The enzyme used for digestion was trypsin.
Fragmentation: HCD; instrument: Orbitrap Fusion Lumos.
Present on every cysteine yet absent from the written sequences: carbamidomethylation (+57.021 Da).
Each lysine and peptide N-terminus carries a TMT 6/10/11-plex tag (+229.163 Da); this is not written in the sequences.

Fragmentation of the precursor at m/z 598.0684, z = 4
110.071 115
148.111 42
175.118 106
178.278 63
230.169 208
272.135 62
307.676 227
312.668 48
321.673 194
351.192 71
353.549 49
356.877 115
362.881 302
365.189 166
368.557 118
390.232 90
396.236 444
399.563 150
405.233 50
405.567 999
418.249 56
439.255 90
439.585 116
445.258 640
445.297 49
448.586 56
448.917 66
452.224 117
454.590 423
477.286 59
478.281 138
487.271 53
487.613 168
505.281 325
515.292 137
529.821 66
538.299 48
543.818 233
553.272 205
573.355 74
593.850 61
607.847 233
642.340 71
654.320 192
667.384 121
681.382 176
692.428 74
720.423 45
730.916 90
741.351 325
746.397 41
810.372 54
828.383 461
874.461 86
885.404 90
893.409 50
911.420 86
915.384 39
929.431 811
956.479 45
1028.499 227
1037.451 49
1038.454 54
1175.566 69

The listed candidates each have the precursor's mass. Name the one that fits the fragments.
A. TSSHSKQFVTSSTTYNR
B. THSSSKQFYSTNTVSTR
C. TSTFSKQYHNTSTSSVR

Choose A, TSSHSKQFVTSSTTYNR.

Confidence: 0.99
Peak assignments: b7+++ (405.57); y8 (929.43); y7 (828.38); b8+++ (454.59); y6 (741.35); b3 (505.28); b6+++ (362.88); b7++ (607.85); b6++ (543.82); y9 (1028.50); whole tag (230.17); y4 (553.27); b4++ (321.67); y5 (654.32); b8++ (681.38); b9+++ (487.61); b5++ (365.19); y3 (452.22); Imm-H (110.07); y1 (175.12); b9++ (730.92); y8-H2O (911.42); y13++ (874.46); int SKQ (573.36); b4 (642.34); y10 (1175.57); y2-NH3 (272.14); a3 (477.29); b2 (418.25); y7-H2O (810.37); b3-H2O (487.27); int SK (445.30); b4-H2O++ (312.67); int SKQF (720.42)